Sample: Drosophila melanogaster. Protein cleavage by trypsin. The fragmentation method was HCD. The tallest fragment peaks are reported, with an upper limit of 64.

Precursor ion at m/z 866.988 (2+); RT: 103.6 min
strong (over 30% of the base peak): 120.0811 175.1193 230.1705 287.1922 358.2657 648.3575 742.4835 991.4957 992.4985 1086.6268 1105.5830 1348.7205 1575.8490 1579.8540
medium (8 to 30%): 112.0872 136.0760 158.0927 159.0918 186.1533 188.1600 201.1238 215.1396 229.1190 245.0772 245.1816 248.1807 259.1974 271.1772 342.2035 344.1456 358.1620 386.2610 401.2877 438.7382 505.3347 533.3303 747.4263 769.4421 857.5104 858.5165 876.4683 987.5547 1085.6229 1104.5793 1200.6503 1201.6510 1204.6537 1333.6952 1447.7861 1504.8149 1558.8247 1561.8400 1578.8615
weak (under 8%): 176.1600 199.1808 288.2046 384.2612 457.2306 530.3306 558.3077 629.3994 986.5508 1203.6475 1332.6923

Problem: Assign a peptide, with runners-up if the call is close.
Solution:
1. [+229.1629]-GVFDVEDLVELLR - secure, 99%

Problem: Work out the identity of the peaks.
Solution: 112.09 -> immonium R-NH3 | 120.08 -> immonium F | 158.09 -> y1-NH3+ | 175.12 -> y1+ | 201.12 -> VE-CO internal | 229.12 -> VE internal | 230.17 -> cleaved tag | 245.08 -> ED internal | 259.20 -> a1+ | 271.18 -> y2-NH3+ | 287.19 -> b1+ | 288.20 -> y2+ | 342.20 -> LVE internal | 344.15 -> DVE internal | 358.16 -> EDL internal | 358.27 -> a2+ | 384.26 -> y3-NH3+ | 386.26 -> b2+ | 401.29 -> y3+ | 457.23 -> VEDL internal | 505.33 -> a3+ | 530.33 -> y4+ | 533.33 -> b3+ | 629.40 -> y5+ | 648.36 -> b4+ | 742.48 -> y6+ | 747.43 -> b5+ | 857.51 -> y7+ | 876.47 -> b6+ | 986.55 -> y8+ | 987.55 -> y8+ isotope | 991.50 -> b7+ | 992.50 -> b7+ isotope | 1085.62 -> y9+ | 1104.58 -> b8+ | 1200.65 -> y10+ | 1201.65 -> y10+ isotope | 1203.65 -> b9+ | 1332.69 -> b10+

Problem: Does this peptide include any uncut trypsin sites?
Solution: No, none.

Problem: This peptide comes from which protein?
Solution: Mitochondrial assembly of ribosomal large subunit protein 1 (312, Q9U3Y9), residues 100 to 112.

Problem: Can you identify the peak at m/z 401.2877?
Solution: The peak at m/z 401.2877 is the ion y3+, which here means the last 3 residues (LLR), charge 1+.

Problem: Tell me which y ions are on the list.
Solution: y1, y2, y3, y4, y5, y6, y7, y8, y9 and y10.